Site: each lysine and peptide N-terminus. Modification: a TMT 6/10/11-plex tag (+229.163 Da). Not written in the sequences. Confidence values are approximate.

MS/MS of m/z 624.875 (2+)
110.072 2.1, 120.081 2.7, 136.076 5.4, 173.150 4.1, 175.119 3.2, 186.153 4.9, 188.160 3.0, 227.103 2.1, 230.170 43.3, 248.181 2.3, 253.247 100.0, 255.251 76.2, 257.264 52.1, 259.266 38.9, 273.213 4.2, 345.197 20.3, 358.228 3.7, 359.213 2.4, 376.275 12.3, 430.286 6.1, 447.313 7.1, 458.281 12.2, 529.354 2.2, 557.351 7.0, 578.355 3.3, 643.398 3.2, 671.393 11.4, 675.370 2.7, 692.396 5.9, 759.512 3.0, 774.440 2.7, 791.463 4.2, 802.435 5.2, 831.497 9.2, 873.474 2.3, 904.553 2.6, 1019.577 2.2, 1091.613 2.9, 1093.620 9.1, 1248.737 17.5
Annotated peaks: [(376.275, "y1 +K"), (447.313, "y2 +A"), (578.355, "y3 +M"), (692.396, "y4 +N"), (791.463, "y5 +V"), (904.553, "y6 +L"), (345.197, "b1 +D"), (458.281, "b2 +L"), (557.351, "b3 +V"), (671.393, "b4 +N"), (802.435, "b5 +M"), (873.474, "b6 +A"), (675.370, "y4-17"), (774.440, "y5-17"), (430.286, "a2"), (529.354, "a3"), (643.398, "a4"), (1248.737, "precursor"), (230.170, "tag ion")]
Leading candidate: DLVNMAK
Estimated confidence: firm
Mods: only the fixed ones; Theoretical neutral mass: 1247.7313 Da; Share of listed intensity explained: 34%; Bond coverage: 6 of 6; Precursor neutral mass: 1247.735 Da

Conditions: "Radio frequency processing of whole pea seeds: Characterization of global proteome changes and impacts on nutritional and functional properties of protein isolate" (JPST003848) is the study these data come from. The sample was taken from Lathyrus oleraceus subsp. oleraceus. Experimental condition: material: seed protein isolate. Protease for the digest: trypsin. Instrument used: Q Exactive.